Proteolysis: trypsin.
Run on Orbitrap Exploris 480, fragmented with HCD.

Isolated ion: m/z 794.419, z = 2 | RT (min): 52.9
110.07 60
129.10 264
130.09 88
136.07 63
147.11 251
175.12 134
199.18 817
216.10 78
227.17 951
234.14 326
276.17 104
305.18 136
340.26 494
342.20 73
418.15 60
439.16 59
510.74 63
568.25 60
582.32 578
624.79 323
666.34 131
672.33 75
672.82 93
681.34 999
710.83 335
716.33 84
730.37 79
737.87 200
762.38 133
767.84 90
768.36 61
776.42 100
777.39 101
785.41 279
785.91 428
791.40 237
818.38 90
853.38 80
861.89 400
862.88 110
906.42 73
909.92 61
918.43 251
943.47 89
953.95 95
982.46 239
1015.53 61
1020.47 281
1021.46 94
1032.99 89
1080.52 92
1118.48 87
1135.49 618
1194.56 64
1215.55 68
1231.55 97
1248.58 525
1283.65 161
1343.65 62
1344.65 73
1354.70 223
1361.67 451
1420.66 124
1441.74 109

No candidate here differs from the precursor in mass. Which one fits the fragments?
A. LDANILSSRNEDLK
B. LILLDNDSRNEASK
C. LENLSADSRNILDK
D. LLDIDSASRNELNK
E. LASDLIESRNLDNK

Answer: B (LILLDNDSRNEASK).

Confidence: almost certain
Interpreted peaks:
- 147.11: y1
- 234.14: y2
- 305.18: y3
- 791.40: y7
- 906.42: y8
- 1020.47: y9
- 510.74: y9^2
- 1135.49: y10
- 568.25: y10^2
- 1248.58: y11
- 624.79: y11^2
- 1361.67: y12
- 681.34: y12^2
- 737.87: y13^2
- 227.17: b2
- 340.26: b3
- 1283.65: b11
- 1354.70: b12
- 1441.74: b13
- 129.10: y1-H2O
- 130.09: y1-NH3
- 1118.48: y10-NH3
- 1231.55: y11-NH3
- 1343.65: y12-H2O
- 1344.65: y12-NH3
- 672.33: y12-H2O^2
- 672.82: y12-NH3^2
- 199.18: a2
- 785.41: parent-H2O^2
- 785.91: parent-NH3^2
- 342.20: internal LLD